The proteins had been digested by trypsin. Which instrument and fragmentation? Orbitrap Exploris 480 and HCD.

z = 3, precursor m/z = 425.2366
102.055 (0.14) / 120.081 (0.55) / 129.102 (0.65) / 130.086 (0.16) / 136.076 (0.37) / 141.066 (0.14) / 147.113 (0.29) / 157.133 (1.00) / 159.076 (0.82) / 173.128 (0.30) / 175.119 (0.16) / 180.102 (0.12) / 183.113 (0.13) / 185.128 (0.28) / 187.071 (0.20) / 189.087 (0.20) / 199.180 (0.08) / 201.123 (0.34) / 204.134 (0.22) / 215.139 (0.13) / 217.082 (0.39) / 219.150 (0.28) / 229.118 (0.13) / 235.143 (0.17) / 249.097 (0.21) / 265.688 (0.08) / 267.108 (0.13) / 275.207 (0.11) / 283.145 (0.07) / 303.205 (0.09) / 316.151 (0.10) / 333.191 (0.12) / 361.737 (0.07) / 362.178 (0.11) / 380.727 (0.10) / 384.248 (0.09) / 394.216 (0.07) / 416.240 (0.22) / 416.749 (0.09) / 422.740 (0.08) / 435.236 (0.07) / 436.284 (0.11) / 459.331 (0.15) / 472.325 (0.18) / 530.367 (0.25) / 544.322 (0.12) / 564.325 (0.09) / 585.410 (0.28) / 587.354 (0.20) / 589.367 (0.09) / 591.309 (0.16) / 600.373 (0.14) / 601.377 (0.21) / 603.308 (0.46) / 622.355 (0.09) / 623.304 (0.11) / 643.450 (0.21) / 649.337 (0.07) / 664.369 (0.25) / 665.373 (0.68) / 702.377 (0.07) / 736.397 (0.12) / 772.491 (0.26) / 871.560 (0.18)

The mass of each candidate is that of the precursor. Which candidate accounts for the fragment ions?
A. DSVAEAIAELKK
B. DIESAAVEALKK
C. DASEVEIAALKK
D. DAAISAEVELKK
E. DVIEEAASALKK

C fits best. b and y ions matched: 3 for A, 4 for B, 11 for C, 4 for D and 3 for E.

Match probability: 99%
Annotated peaks:
a2	159.076
y1-H2O	129.102
y1	147.113
y7	772.491
y5	530.367
y6	643.450
b2	187.071
y8	871.560
y1-NH3	130.086
y4	459.331
immonium E	102.055
y10 2+	544.322
y2	275.207
y8 2+	436.284
SEV internal	316.151
y5 2+	265.688